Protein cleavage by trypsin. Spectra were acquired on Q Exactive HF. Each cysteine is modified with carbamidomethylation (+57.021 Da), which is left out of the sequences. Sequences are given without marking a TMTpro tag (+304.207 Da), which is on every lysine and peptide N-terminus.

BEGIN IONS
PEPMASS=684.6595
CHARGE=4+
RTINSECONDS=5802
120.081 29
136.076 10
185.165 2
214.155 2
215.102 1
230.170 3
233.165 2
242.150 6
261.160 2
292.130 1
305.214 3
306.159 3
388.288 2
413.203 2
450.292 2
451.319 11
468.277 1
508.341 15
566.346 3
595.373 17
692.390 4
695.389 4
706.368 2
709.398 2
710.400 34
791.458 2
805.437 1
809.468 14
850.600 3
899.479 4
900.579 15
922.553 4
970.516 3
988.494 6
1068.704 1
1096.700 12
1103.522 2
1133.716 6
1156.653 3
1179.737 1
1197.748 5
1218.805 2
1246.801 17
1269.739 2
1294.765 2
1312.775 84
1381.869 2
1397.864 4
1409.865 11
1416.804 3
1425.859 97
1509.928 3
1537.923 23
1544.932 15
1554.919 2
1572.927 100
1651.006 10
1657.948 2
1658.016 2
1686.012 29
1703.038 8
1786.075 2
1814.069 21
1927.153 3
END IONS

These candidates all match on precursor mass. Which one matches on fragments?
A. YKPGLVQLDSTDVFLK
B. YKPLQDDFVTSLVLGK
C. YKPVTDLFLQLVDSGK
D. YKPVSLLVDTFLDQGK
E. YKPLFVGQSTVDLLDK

Chosen: C (YKPVTDLFLQLVDSGK). Per candidate, the matched b and y ions number 3 for A, 4 for B, 16 for C, 5 for D and 4 for E.

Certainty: very strong, 99%
Assigned peaks: imm(F) (120.08); imm(Y) (136.08); internal-LQ-CO (214.16); internal-VD (215.10); internal-LF-CO (233.17); internal-LQ (242.15); internal-LF (261.16); intact tag (305.21); internal-PVTD (413.20); y1+ (451.32); b1+ (468.28); y2+ (508.34); y3+ (595.37); y4-H2O+ (692.39); y4+ (710.40); y5-H2O+ (791.46); y5+ (809.47); b2+ (900.58); y6+ (922.55); a4+ (1068.70); b4+ (1096.70); b5-H2O+ (1179.74); b5+ (1197.75); b6-H2O+ (1294.77); b6+ (1312.78); a7+ (1397.86); b7+ (1425.86); a8+ (1544.93); b8-H2O+ (1554.92); b8+ (1572.93); a9+ (1658.02); b9+ (1686.01); a10+ (1786.08); b10+ (1814.07); b11+ (1927.15)